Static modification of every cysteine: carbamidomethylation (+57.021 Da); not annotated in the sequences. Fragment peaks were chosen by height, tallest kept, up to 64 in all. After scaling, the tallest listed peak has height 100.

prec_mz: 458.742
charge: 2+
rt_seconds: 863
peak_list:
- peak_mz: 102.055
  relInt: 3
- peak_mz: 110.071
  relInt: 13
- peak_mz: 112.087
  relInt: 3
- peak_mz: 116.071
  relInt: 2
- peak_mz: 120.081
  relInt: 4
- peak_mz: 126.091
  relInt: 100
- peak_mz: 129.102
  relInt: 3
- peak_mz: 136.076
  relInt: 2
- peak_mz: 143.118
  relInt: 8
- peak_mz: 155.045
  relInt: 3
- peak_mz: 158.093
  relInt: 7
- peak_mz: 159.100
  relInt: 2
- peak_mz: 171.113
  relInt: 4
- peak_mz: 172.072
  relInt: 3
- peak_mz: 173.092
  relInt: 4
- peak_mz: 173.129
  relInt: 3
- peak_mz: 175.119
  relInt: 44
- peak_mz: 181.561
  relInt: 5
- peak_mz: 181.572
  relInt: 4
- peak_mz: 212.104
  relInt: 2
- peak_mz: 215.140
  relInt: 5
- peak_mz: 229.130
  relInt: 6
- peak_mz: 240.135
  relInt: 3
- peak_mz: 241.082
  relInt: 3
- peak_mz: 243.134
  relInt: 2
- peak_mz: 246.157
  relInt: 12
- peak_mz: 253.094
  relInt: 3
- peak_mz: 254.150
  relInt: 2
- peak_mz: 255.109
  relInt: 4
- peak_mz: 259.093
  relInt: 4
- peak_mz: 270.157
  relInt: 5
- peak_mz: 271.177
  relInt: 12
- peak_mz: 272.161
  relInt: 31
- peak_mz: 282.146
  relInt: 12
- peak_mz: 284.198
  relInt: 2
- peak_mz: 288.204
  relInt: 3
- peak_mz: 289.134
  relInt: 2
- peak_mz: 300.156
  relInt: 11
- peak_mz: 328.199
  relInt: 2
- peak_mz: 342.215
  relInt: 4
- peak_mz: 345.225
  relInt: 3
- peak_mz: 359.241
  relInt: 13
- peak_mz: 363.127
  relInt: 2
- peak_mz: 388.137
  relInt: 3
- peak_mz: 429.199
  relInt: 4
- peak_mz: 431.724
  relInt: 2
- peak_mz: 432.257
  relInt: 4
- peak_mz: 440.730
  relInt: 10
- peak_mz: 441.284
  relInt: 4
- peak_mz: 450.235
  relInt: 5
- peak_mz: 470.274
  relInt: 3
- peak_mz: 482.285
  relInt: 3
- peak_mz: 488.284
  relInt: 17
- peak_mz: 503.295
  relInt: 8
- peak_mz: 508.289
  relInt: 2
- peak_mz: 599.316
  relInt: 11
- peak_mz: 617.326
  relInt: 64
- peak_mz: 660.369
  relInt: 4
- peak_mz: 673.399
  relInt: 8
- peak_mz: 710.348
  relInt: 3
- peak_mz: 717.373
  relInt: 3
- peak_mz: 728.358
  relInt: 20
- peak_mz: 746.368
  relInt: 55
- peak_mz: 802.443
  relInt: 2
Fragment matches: 175.119 [y1], 246.157 [y2], 359.241 [y3], 488.284 [y4], 617.326 [y5], 746.368 [y6], 300.156 [b2], 429.199 [b3], 158.093 [y1-NH3], 229.130 [y2-NH3], 342.215 [y3-NH3], 470.274 [y4-H2O], 599.316 [y5-H2O], 728.358 [y6-H2O], 282.146 [b2-H2O], 143.118 [a1], 272.161 [a2], 215.140 [int EI-CO], 241.082 [int EE-H2O], 243.134 [int EI], 259.093 [int EE], 388.137 [int EEE], 102.055 [immonium E], 112.087 [immonium R-NH3], 126.091 [immonium K(ac)-NH3]
Candidates, best first: {"K[Acetyl]EEEIAR": "high", "[Acetyl]-KEEEIAR": "very low"}
Too few site-determining ions to place the modification firmly.
Cleavages seen: 6 of 6
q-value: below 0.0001
Source protein: U3 small nucleolar RNA-associated protein 12 (DIP2, Q12220)
Organism: Saccharomyces cerevisiae
Residues the ladder does not order: none

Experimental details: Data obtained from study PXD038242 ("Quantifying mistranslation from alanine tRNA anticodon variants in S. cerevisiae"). The biological material was derived from Saccharomyces cerevisiae. Recorded for this sample: material: cells; medium: medium lacking leucine and uracil. Proteins were cut into peptides with trypsin. The mass spectrometer used was Orbitrap Eclipse, with HCD as the fragmentation method.